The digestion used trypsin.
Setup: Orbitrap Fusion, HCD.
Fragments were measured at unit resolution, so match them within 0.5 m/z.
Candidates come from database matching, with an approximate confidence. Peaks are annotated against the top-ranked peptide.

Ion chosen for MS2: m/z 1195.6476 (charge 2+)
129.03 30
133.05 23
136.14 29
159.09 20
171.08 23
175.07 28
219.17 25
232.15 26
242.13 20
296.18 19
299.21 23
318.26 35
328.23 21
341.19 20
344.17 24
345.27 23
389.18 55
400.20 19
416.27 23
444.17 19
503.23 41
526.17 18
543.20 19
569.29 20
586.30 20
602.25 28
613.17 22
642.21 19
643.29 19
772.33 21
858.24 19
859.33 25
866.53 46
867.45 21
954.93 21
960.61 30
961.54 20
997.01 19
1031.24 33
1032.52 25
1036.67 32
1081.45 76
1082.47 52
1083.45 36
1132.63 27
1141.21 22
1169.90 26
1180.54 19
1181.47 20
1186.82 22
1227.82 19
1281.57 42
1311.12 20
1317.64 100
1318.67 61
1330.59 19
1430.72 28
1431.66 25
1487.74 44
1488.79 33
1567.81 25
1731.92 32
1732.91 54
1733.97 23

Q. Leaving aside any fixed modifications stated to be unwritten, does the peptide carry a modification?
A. No, none to report.

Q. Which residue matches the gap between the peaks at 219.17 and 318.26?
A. For a gap of 99.09, the match is valine (V), with residue mass 99.07.

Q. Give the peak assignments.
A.
| m/z | ion |
|---|---|
| 175.07 | y_1 +R |
| 232.15 | y_2 +G |
| 416.27 | y_4 +AL |
| 503.23 | y_5 +S |
| 602.25 | y_6 +V |
| 772.33 | y_8 +GI |
| 859.33 | y_9 +S |
| 1132.63 | y_12 +TAT |
| 1317.64 | y_14 +GQ |
| 1487.74 | y_16 +GL |
| 1731.92 | y_18 +PF |
| 866.53 | y_18^2 |
| 219.17 | b_2 +FA |
| 318.26 | b_3 +V |
| 389.18 | b_4 +A |
| 328.23 | y_3-NH3 |
| 642.21 | b_7-NH3 |
| 960.61 | y_10 or b_10 |
| 1430.72 | y_15 or b_15 |
| 1186.82 | precursor-H2O^2 |
| 1318.67 | y_14 isotope |
| 1488.79 | y_16 isotope |

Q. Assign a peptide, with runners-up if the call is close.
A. FAVAVGNPFGLGQTATSGIVSALGR 0.99

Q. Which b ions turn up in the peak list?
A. b2, b3 and b4.

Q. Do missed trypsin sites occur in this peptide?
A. No missed sites.